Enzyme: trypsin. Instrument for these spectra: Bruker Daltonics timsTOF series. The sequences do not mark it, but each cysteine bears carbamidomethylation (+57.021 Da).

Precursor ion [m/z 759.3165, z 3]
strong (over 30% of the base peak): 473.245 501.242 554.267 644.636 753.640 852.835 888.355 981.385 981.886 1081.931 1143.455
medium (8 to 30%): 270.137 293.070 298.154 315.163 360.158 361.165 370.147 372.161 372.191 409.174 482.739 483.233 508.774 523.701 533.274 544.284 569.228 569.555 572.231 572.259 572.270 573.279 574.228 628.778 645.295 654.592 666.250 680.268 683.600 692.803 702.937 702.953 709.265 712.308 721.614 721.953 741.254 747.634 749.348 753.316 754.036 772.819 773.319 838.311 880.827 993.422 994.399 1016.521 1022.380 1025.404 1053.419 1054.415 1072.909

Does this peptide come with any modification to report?
No, none.

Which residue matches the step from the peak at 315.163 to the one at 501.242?
The peaks are 186.079 apart, matching tryptophan (W) with residue mass 186.079.

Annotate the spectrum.
y6 (838.311), y8^2 +HA (523.701), y9 +P (1143.455), y9^2 (572.231), y10^2 +L (628.778), y11^2 +Q (692.803), y12^2 +C (772.819), y13^2 +C (852.835), y14^2 +A (888.355), y15^2 +W (981.385), y17^2 +GS (1053.419), y18^2 +G (1081.931), b4 (315.163), b5 +W (501.242), b6 +A (572.270), y18-H2O^2 (1072.909), b5-H2O (483.233), b6-H2O (554.267), a5 (473.245), a6 (544.284), precursor-H2O^3 (753.316), precursor-NH3^3 (753.640), y12^2 13C (773.319), y15^2 13C (981.886)

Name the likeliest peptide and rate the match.
LGGSWACCQLPHAVCCEDR [99%]

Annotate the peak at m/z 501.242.
The peak at m/z 501.242 is b5: the first 5 residues (LGGSW), charge 1+.

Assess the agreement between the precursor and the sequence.
Theory gives m/z 759.3203; the error is then -5.0 ppm.

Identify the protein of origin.
Progranulin (GRN, P28799), residues 460 to 478.

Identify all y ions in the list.
y6, y8, y9, y10, y11, y12, y13, y14, y15, y17 and y18.